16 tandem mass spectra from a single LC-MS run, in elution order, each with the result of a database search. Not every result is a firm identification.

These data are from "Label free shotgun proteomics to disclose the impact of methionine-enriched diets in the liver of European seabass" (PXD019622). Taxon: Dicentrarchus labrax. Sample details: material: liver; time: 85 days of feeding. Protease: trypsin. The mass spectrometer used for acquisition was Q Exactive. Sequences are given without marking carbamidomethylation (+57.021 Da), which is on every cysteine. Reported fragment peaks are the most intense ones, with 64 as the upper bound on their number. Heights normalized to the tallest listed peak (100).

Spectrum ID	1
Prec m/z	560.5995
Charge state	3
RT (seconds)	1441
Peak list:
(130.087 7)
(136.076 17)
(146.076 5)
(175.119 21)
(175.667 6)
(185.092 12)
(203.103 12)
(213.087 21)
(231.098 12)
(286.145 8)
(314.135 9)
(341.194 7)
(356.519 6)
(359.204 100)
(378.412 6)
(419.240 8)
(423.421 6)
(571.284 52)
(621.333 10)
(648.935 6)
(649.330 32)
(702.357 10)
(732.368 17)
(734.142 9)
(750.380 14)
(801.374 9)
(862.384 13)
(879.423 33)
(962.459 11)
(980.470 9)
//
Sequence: RYVTETETEPDPSR
Match confidence: very strong, 99%
Lower-ranked matches: none found
Molecular formula: C70H110N20O28 | Monoisotopic mass: 1678.7798 Da | Taxon: Dicentrarchus labrax | Observed mass: 1678.777 Da
Annotation:
- 136.076: imm. Y
- 175.119: y1
- 185.092: PS internal
- 203.103: TE-CO internal
- 213.087: PD internal
- 231.098: TE internal
- 286.145: y5(2+)
- 341.194: y3-H2O
- 359.204: y3
- 419.240: b3
- 571.284: y5
- 621.333: a5
- 649.330: b5
- 732.368: b6-H2O
- 750.380: b6
- 801.374: y7
- 879.423: b7
- 962.459: b8-H2O
- 980.470: b8

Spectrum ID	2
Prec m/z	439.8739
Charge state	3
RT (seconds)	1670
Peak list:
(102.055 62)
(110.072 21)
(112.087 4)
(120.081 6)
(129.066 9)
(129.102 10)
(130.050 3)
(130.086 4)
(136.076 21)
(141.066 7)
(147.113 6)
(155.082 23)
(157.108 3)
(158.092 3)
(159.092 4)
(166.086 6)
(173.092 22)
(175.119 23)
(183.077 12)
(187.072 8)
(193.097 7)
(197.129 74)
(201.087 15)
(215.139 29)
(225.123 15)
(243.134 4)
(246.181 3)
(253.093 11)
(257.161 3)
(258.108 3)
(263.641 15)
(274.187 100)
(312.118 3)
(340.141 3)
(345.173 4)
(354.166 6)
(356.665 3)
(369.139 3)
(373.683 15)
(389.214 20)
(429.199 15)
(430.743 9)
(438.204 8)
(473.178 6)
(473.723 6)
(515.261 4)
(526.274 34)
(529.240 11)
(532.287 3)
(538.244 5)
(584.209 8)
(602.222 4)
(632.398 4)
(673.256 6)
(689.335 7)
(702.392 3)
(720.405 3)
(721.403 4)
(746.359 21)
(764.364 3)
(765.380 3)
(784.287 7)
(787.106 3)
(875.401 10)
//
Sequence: ELEAEGYHDVR
Match confidence: very strong, 99%
Lower-ranked matches: none found
Molecular formula: C56H84N16O21 | Monoisotopic mass: 1316.5997 Da | Taxon: Dicentrarchus labrax | Observed mass: 1316.600 Da
Annotation:
- 102.055: a1
- 110.072: imm. H
- 112.087: imm. R-NH3
- 136.076: imm. Y
- 157.108: y1-H2O
- 158.092: y1-NH3
- 173.092: EA-CO internal
- 175.119: y1
- 183.077: EA-H2O internal
- 187.072: EG internal
- 201.087: EA internal
- 215.139: a2
- 225.123: b2-H2O
- 243.134: b2
- 253.093: HD internal
- 257.161: y2-NH3
- 258.108: AEG internal
- 263.641: y4(2+)
- 274.187: y2
- 345.173: y5(2+)
- 354.166: b3-H2O
- 373.683: y6(2+)
- 389.214: y3
- 429.199: y7-H2O(2+)
- 438.204: y7(2+)
- 473.178: GYHD internal
- 473.723: y8(2+)
- 526.274: y4
- 529.240: y9-H2O(2+)
- 538.244: y9(2+)
- 689.335: y5
- 746.359: y6
- 875.401: y7

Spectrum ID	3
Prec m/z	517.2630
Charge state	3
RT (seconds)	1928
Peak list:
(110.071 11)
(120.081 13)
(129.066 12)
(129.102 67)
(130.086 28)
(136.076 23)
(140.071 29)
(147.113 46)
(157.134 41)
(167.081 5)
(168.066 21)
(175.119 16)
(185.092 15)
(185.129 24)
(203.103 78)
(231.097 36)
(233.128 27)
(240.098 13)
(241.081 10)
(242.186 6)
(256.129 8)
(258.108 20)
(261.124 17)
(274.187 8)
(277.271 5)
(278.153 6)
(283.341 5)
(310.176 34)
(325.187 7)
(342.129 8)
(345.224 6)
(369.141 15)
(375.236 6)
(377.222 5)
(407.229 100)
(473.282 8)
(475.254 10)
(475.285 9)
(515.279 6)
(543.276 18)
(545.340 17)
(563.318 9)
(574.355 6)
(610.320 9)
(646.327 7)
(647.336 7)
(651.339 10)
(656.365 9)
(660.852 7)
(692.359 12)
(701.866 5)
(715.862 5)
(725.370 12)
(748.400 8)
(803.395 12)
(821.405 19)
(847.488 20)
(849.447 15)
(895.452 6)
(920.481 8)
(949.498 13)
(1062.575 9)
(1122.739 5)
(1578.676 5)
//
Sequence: TEEQLKEEGVPYK
Match confidence: very strong, 99%
Lower-ranked matches: none found
Molecular formula: C68H108N16O25 | Monoisotopic mass: 1548.7672 Da | Taxon: Dicentrarchus labrax | Observed mass: 1548.767 Da
Annotation:
- 129.102: y1-H2O
- 130.086: y1-NH3
- 136.076: imm. Y
- 147.113: y1
- 203.103: a2
- 231.097: b2
- 233.128: PY-CO internal
- 240.098: EQ-H2O internal
- 242.186: LK internal
- 258.108: EQ internal
- 261.124: PY internal
- 310.176: y2
- 342.129: b3-H2O
- 407.229: y3
- 475.254: y8(2+)
- 563.318: y5
- 651.339: y11-H2O(2+)
- 692.359: y6
- 715.862: y12-H2O(2+)
- 803.395: y7-H2O
- 821.405: y7
- 949.498: y8
- 1062.575: y9

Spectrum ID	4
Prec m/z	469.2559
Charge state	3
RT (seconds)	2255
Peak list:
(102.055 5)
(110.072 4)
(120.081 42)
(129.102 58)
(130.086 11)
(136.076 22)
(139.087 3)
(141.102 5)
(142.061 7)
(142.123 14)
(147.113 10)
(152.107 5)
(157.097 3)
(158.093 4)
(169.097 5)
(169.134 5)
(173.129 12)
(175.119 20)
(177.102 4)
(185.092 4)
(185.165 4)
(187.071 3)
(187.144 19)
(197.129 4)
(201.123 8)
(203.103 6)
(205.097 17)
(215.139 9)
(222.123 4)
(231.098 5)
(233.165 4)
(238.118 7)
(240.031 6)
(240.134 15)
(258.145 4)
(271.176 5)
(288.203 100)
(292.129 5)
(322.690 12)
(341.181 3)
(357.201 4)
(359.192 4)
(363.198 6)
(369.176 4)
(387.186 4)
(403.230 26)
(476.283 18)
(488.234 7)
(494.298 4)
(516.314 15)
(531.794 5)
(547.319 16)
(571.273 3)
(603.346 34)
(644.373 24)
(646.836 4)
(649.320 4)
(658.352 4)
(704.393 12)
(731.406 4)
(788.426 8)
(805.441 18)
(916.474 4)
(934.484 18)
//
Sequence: LTEKETTSLDLR
Match confidence: very strong, 99%
Lower-ranked matches: none found
Molecular formula: C59H104N16O23 | Monoisotopic mass: 1404.7460 Da | Taxon: Dicentrarchus labrax | Observed mass: 1404.746 Da
Annotation:
- 102.055: imm. E
- 158.093: y1-NH3
- 173.129: SL-CO internal
- 175.119: y1
- 185.092: TT-H2O internal
- 187.144: a2
- 197.129: b2-H2O
- 201.123: SL internal
- 203.103: TT internal
- 215.139: b2
- 231.098: TE internal
- 240.134: EK-H2O internal
- 258.145: EK internal
- 271.176: y2-NH3
- 288.203: y2
- 341.181: TEK-H2O internal
- 359.192: TEK internal
- 369.176: EKE-H2O internal
- 387.186: EKE internal
- 403.230: y3
- 488.234: TEKE internal
- 516.314: y4
- 531.794: y9(2+)
- 603.346: y5
- 646.836: y11(2+)
- 704.393: y6
- 805.441: y7
- 916.474: y8-H2O
- 934.484: y8

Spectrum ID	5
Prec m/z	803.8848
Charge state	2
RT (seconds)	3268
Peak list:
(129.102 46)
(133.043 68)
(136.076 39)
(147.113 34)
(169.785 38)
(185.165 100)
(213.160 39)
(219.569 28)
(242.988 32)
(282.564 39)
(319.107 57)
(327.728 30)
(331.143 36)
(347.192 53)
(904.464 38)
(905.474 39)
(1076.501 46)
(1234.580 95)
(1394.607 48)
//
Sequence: VLCGTGDTVEEVAEK
Match confidence: strong, 90%
Lower-ranked matches: none found
Molecular formula: C66H111N17O27S | Monoisotopic mass: 1605.7556 Da | Observed mass: 1605.755 Da
Annotation:
- 129.102: y1-H2O
- 133.043: imm. C(cam)
- 147.113: y1
- 185.165: a2
- 213.160: b2
- 319.107: CGT internal
- 331.143: LCG internal
- 347.192: y3
- 904.464: y8
- 905.474: y8 iso1
- 1076.501: y10
- 1234.580: y12
- 1394.607: y13

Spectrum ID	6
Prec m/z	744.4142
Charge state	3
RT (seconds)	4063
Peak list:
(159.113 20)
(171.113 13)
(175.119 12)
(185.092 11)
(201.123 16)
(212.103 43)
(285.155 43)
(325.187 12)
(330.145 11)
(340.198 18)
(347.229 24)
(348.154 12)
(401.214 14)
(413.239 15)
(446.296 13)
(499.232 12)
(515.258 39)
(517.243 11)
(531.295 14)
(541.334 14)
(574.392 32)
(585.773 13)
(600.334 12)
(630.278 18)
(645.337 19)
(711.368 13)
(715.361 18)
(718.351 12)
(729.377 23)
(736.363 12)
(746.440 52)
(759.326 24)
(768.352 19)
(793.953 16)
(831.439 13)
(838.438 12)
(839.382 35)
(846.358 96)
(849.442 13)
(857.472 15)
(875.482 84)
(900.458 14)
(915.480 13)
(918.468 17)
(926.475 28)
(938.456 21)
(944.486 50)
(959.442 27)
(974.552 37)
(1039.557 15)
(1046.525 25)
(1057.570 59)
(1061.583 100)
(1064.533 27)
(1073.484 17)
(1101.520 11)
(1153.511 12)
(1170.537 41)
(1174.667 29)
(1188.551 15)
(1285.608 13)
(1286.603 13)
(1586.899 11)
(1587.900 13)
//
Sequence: IGNMTKPTTIISVEGDKVTVK
Match confidence: very strong, 99%
Lower-ranked matches: none found
Molecular formula: C97H171N25O32S | Monoisotopic mass: 2230.2243 Da | Taxon: Dicentrarchus labrax | Observed mass: 2230.221 Da
Annotation:
- 171.113: b2
- 201.123: IS internal
- 285.155: b3
- 347.229: y3
- 413.239: PTTI internal
- 446.296: y4
- 499.232: b5-H2O
- 517.243: b5
- 531.295: y10(2+)
- 574.392: y5
- 645.337: b6
- 746.440: y7
- 793.953: y15(2+)
- 857.472: y8-H2O
- 875.482: y8
- 926.475: b9-H2O
- 944.486: b9
- 974.552: y9
- 1039.557: b10-H2O
- 1057.570: b10
- 1061.583: y10
- 1174.667: y11
- 1586.899: y15
- 1587.900: y15 iso1

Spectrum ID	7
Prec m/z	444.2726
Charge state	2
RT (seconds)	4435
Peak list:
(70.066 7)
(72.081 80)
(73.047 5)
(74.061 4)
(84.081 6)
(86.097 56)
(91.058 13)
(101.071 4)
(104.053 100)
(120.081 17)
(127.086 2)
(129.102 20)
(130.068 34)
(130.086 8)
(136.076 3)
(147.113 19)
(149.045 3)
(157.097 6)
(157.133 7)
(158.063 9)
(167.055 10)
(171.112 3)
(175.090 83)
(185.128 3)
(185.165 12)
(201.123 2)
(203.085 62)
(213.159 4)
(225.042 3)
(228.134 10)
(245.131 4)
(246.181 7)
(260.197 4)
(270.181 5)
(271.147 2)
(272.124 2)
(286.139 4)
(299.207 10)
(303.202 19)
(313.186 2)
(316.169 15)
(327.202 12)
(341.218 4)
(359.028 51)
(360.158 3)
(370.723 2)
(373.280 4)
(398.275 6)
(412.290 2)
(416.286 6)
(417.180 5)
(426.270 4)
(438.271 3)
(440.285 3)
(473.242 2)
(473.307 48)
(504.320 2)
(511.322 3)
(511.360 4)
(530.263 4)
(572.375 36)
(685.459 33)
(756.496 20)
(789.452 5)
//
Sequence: MALVGLGVK
Match confidence: very strong, 99%
Lower-ranked matches: none found
Molecular formula: C40H74N10O10S | Monoisotopic mass: 886.5310 Da | Taxon: Dicentrarchus labrax | Observed mass: 886.531 Da
Annotation:
- 72.081: imm. V
- 84.081: imm. K-NH3
- 86.097: imm. L/I
- 104.053: imm. M
- 129.102: y1-H2O
- 130.086: y1-NH3
- 147.113: y1
- 157.133: AL-CO internal
- 171.112: GL internal
- 175.090: a2
- 185.128: AL internal
- 185.165: LV-CO internal
- 203.085: b2
- 213.159: LV internal
- 228.134: GLG internal
- 246.181: y2
- 270.181: LVG internal
- 303.202: y3
- 316.169: b3
- 327.202: VGLG internal
- 341.218: ALVG internal
- 398.275: y4-H2O
- 416.286: y4
- 473.307: y5
- 572.375: y6
- 685.459: y7
- 756.496: y8
Likely interfering peptide: VGDIMIIK (2+, m/z 444.77): b2 157.097, y2 260.197, b3 272.124, y3 373.280, y4 504.320, y7 789.452

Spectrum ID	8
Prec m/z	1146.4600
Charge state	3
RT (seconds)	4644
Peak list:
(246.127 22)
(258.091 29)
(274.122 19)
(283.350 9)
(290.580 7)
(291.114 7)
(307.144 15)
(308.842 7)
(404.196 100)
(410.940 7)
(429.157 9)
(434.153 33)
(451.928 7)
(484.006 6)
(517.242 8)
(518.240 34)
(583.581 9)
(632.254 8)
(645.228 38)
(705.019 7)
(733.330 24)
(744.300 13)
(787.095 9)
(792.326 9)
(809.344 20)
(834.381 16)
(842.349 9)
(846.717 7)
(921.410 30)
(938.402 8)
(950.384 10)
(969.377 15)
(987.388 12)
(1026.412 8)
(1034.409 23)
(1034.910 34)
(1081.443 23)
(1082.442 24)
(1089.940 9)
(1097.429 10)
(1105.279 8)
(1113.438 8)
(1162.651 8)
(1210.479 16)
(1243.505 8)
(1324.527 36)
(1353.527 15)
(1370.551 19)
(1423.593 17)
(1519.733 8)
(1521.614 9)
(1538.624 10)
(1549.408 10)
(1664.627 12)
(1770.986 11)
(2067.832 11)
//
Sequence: CLCPTGFNYEQPGGGCTDVNECSTSQNPCK
Match confidence: very strong, 99%
Lower-ranked matches: none found
Molecular formula: C137H209N41O53S5 | Monoisotopic mass: 3436.3523 Da | Taxon: Dicentrarchus labrax | Observed mass: 3436.358 Da
Annotation:
- 246.127: a2
- 258.091: CP internal
- 274.122: b2
- 307.144: y2
- 404.196: y3
- 429.157: PGGGC internal
- 434.153: b3
- 517.242: PTGFN internal
- 518.240: y4
- 632.254: b5
- 733.330: y6
- 834.381: y7
- 921.410: y8
- 950.384: b8
- 1034.409: y19(2+)
- 1034.910: y19(2+) iso1
- 1081.443: y9
- 1082.442: y9 iso1
- 1210.479: y10
- 1324.527: y11
- 1353.527: b11-NH3
- 1370.551: b11
- 1423.593: y12
- 1538.624: y13
- 2067.832: y19

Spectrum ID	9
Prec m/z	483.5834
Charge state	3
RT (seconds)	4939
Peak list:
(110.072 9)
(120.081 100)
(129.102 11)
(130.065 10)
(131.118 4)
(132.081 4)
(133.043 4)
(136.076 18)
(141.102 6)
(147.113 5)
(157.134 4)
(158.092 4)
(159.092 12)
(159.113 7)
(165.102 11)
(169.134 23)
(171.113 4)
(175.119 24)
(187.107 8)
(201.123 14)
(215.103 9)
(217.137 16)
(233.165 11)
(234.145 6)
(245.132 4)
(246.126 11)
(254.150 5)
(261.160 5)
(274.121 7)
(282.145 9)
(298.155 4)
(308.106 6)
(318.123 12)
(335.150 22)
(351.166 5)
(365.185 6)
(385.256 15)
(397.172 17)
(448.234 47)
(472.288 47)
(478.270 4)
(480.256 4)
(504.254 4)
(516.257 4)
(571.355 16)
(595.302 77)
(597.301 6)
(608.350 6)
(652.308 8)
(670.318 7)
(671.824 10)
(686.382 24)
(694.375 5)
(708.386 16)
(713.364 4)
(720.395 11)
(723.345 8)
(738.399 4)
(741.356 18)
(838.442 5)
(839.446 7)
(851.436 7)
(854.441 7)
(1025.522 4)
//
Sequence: KSFYGSALFLCR
Match confidence: very strong, 99%
Lower-ranked matches: none found
Molecular formula: C67H101N17O17S | Monoisotopic mass: 1447.7282 Da | Observed mass: 1447.728 Da
Annotation:
- 120.081: imm. F
- 133.043: imm. C(cam)
- 136.076: imm. Y
- 158.092: y1-NH3
- 175.119: y1
- 233.165: LF-CO internal
- 246.126: LC-CO internal
- 261.160: LF internal
- 274.121: LC internal
- 298.155: y4(2+)
- 318.123: y2-NH3
- 335.150: y2
- 448.234: y3
- 595.302: y4
- 652.308: b6-H2O
- 670.318: b6
- 708.386: y5
- 713.364: a7
- 723.345: b7-H2O
- 741.356: b7
- 854.441: b8

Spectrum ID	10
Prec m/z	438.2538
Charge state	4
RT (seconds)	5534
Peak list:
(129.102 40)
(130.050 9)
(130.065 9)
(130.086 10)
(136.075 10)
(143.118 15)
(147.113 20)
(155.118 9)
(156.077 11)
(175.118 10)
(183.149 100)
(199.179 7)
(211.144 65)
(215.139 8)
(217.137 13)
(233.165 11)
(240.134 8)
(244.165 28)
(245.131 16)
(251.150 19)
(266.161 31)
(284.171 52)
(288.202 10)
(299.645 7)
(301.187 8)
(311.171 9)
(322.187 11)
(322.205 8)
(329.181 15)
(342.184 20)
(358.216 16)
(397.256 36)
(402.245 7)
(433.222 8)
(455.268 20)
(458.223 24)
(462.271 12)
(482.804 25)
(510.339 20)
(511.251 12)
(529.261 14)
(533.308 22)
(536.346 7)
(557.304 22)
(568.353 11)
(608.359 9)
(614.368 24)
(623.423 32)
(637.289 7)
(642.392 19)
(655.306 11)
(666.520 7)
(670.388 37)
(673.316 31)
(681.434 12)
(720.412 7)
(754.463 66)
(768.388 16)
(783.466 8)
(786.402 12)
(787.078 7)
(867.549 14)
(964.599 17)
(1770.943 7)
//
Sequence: KEAEASGLPIMLIIHK
Match confidence: very strong, 99%
Lower-ranked matches: none found
Molecular formula: C79H136N20O22S | Monoisotopic mass: 1748.9859 Da | Taxon: Dicentrarchus labrax | Observed mass: 1748.986 Da
Annotation:
- 129.102: y1-H2O
- 130.086: y1-NH3
- 147.113: y1
- 240.134: b2-H2O
- 266.161: y2-H2O
- 284.171: y2
- 299.645: b6-H2O(2+)
- 301.187: a3
- 311.171: b3-H2O
- 322.205: y8(3+)
- 329.181: b3
- 342.184: PIM internal
- 358.216: IML internal
- 397.256: y3
- 433.222: b9-H2O(2+)
- 455.268: LPIM internal
- 458.223: b4
- 482.804: y8(2+)
- 510.339: y4
- 511.251: b5-H2O
- 529.261: b5
- 568.353: PIMLI internal
- 623.423: y5
- 655.306: b7-H2O
- 673.316: b7
- 681.434: PIMLII internal
- 754.463: y6
- 768.388: b8-H2O
- 786.402: b8
- 867.549: y7
- 964.599: y8

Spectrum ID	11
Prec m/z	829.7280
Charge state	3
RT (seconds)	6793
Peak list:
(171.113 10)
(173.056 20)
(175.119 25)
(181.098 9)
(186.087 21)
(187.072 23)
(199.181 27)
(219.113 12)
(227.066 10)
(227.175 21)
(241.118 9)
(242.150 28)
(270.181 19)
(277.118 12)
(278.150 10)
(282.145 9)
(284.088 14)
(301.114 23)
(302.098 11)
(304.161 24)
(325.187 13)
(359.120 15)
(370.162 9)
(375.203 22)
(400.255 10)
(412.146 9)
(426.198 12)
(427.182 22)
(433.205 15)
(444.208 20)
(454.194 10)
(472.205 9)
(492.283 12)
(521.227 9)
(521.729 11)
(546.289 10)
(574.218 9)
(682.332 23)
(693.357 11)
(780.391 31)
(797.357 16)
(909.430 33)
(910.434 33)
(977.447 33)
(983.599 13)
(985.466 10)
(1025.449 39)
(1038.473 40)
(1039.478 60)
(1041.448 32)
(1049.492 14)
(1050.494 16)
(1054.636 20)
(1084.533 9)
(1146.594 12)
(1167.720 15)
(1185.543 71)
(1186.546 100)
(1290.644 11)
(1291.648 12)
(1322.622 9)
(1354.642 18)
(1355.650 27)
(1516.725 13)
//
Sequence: GVIQPAEEM(+15.99)PPPTVPMDYSWAR
Match confidence: strong, 90%
Lower-ranked matches: none found
Molecular formula: C111H167N27O34S2 | Monoisotopic mass: 2486.1610 Da | Observed mass: 2486.162 Da
Annotation:
- 175.119: y1
- 270.181: b3
- 682.332: y5
- 797.357: y6
- 1025.449: y8
- 1050.494: b10-H2O
- 1322.622: y11
- 1516.725: y13

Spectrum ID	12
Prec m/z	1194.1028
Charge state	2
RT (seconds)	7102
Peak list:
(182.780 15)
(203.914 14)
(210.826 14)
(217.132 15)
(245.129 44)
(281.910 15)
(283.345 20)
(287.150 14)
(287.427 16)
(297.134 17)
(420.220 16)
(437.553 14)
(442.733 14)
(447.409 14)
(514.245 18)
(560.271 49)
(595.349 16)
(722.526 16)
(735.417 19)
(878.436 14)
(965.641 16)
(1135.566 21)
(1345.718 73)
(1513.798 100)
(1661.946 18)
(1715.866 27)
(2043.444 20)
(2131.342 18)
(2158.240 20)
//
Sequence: QWPFISDPAPINTTQTAVSSAR
Match confidence: weak, 60%
Lower-ranked matches: none of these, weak, 40%
Observed mass: 2386.191 Da
Annotation:
- 287.150: a2
- 297.134: b2-H2O
- 420.220: y4
- 560.271: PFISD internal
- 1135.566: y11
- 1345.718: y13
- 1513.798: y15
- 1715.866: y17

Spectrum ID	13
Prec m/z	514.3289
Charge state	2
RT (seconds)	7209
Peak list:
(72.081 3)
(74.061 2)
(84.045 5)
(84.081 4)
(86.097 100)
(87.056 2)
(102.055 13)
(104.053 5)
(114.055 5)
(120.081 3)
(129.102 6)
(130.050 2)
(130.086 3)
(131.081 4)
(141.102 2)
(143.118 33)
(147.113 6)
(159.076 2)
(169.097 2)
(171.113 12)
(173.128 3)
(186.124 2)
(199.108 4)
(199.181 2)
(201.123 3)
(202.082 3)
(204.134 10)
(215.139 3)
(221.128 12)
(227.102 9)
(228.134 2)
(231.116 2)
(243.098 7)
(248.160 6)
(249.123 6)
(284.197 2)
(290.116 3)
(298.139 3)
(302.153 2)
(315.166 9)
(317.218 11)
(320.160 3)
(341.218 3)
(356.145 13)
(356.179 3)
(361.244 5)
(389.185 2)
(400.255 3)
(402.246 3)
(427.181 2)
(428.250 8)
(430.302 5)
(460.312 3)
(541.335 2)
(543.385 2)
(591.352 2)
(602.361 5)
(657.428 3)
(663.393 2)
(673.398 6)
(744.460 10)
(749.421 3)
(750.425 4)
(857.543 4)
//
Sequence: GLLSNLILGK
Match confidence: very strong, 99%
Lower-ranked matches: none found
Molecular formula: C47H86N12O13 | Monoisotopic mass: 1026.6437 Da | Taxon: Dicentrarchus labrax | Observed mass: 1026.643 Da
Annotation:
- 84.081: imm. K-NH3
- 86.097: imm. L/I
- 87.056: imm. N
- 129.102: y1-H2O
- 130.086: y1-NH3
- 143.118: a2
- 147.113: y1
- 171.113: b2
- 173.128: LS-CO internal
- 186.124: y2-H2O
- 201.123: LS internal
- 202.082: SN internal
- 204.134: y2
- 228.134: NL internal
- 284.197: b3
- 315.166: LSN internal
- 317.218: y3
- 341.218: NLI internal
- 428.250: LLSN internal
- 430.302: y4
- 543.385: y5
- 657.428: y6
- 744.460: y7
- 857.543: y8
Likely interfering peptide: TFAPEEISAMVLTK (3+, m/z 512.94): y2 248.160, b2 249.123, b3 320.160, y3 361.244, y4 460.312, y5 591.352, y7 749.421

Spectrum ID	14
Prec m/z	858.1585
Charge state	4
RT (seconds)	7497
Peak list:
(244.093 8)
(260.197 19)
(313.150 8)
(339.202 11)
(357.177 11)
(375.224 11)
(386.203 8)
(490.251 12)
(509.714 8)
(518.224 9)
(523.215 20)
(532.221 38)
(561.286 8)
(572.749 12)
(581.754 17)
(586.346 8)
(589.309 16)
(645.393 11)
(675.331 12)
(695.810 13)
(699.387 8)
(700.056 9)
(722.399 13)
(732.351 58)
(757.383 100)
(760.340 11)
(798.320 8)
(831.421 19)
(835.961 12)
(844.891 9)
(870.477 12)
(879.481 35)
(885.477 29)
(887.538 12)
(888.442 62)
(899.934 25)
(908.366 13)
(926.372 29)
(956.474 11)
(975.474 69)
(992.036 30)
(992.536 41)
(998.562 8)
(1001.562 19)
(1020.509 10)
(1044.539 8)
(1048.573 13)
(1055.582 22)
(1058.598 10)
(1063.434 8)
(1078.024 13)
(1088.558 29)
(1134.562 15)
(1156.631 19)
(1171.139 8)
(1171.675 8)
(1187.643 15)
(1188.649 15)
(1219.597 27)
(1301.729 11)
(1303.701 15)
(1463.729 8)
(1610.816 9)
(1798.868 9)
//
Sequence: EGSSHNWQHVIDQIGMFCFTGLKPEQVER
Match confidence: very strong, 99%
Lower-ranked matches: none found
Molecular formula: C150H225N43O46S2 | Monoisotopic mass: 3428.6030 Da | Taxon: Dicentrarchus labrax | Observed mass: 3428.605 Da
Annotation:
- 357.177: IDQ internal
- 386.203: y3-NH3
- 523.215: b9-H2O(2+)
- 532.221: b9(2+)
- 572.749: b10-H2O(2+)
- 581.754: b10(2+)
- 695.810: b12(2+)
- 757.383: y6
- 798.320: b7
- 844.891: b15(2+)
- 885.477: y7
- 899.934: y15(2+)
- 908.366: b8-H2O
- 926.372: b8
- 956.474: y16(2+)
- 998.562: y8
- 1020.509: y17(2+)
- 1055.582: y9
- 1063.434: b9
- 1078.024: y18(2+)
- 1134.562: y19(2+)
- 1156.631: y10
- 1303.701: y11
- 1463.729: y12
- 1798.868: y15

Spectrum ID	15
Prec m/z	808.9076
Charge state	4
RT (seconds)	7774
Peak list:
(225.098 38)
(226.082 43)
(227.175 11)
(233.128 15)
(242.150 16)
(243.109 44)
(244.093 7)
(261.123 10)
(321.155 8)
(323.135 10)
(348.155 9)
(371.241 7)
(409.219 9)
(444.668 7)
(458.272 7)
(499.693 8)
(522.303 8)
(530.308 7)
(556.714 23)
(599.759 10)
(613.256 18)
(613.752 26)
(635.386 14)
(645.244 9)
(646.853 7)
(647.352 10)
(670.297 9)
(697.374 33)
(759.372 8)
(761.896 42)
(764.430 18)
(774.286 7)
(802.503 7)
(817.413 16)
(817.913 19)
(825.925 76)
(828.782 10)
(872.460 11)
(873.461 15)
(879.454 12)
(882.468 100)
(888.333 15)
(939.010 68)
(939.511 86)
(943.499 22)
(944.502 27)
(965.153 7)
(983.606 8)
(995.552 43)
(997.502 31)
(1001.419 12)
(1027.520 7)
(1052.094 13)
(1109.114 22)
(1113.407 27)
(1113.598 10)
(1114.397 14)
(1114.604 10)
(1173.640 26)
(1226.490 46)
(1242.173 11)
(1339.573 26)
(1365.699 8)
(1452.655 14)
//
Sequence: QNPYSCHENLLLLQETSAVRDELLAYR
Match confidence: very strong, 99%
Lower-ranked matches: none found
Molecular formula: C140H222N40O46S | Monoisotopic mass: 3231.5983 Da | Taxon: Dicentrarchus labrax | Observed mass: 3231.601 Da
Annotation:
- 225.098: b2-H2O
- 226.082: b2-NH3
- 227.175: LL internal
- 233.128: PY-CO internal
- 242.150: LQ internal
- 243.109: b2
- 244.093: EN internal
- 261.123: PY internal
- 321.155: y2-NH3
- 323.135: b3-NH3
- 348.155: PYS internal
- 409.219: y3
- 499.693: b8-H2O(2+)
- 522.303: y4
- 556.714: b9-H2O(2+)
- 613.256: b10-H2O(2+)
- 613.752: b10-NH3(2+)
- 635.386: y5
- 645.244: PYSCH internal
- 646.853: y11(2+)
- 647.352: y11(2+) iso1
- 670.297: b11-NH3(2+)
- 697.374: y12(2+)
- 761.896: y13(2+)
- 764.430: y6
- 774.286: PYSCHE internal
- 817.413: y14-NH3(2+)
- 817.913: y14-NH3(2+) iso1
- 825.925: y14(2+)
- 873.461: y15-H2O(2+)
- 879.454: y7
- 882.468: y15(2+)
- 939.010: y16(2+)
- 939.511: y16(2+) iso1
- 965.153: y24(3+)
- 995.552: y17(2+)
- 997.502: y25(3+)
- 1052.094: y18(2+)
- 1109.114: y19(2+)
- 1113.407: b9-NH3
- 1173.640: y20(2+)
- 1226.490: b10-NH3
- 1242.173: y21(2+)
- 1339.573: b11-NH3
- 1365.699: y23(2+)
- 1452.655: b12-NH3

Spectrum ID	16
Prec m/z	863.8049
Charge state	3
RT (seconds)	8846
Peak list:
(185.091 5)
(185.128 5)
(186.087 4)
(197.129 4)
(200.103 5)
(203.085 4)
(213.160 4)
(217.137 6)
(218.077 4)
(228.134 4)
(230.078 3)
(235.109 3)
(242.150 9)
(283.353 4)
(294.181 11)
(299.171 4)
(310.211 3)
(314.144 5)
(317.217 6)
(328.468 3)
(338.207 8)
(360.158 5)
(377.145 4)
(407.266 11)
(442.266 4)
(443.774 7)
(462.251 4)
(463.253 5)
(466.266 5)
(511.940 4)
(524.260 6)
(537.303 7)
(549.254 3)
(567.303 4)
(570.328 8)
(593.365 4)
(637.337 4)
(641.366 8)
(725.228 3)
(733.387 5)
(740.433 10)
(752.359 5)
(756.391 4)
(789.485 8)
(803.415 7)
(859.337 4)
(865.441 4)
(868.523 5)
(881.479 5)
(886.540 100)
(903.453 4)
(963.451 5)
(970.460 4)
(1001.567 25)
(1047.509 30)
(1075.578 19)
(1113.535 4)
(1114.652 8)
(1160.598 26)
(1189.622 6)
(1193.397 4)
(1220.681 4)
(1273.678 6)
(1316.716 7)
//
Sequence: KELAGSFENAILAMLDPPVIYAVK
Match confidence: strong, 90%
Lower-ranked matches: none found
Molecular formula: C120H193N27O34S | Monoisotopic mass: 2588.3924 Da | Observed mass: 2588.393 Da
Annotation:
- 185.128: LA internal
- 186.087: NA internal
- 197.129: PV internal
- 203.085: AM internal
- 213.160: VI internal
- 235.109: SF internal
- 242.150: LAG internal
- 294.181: PPV internal
- 299.171: NAI internal
- 310.211: PVI internal
- 317.217: y3
- 338.207: y6-NH3(2+)
- 360.158: MLD internal
- 407.266: PPVI internal
- 442.266: b4
- 443.774: y8(2+)
- 463.253: y4-NH3
- 524.260: b10(2+)
- 570.328: PPVIY internal
- 593.365: y5
- 637.337: b12(2+)
- 641.366: PPVIYA internal
- 733.387: b7
- 789.485: y7
- 886.540: y8
- 1001.567: y9
- 1047.509: b10
- 1114.652: y10
- 1160.598: b11
- 1273.678: b12
- 1316.716: y12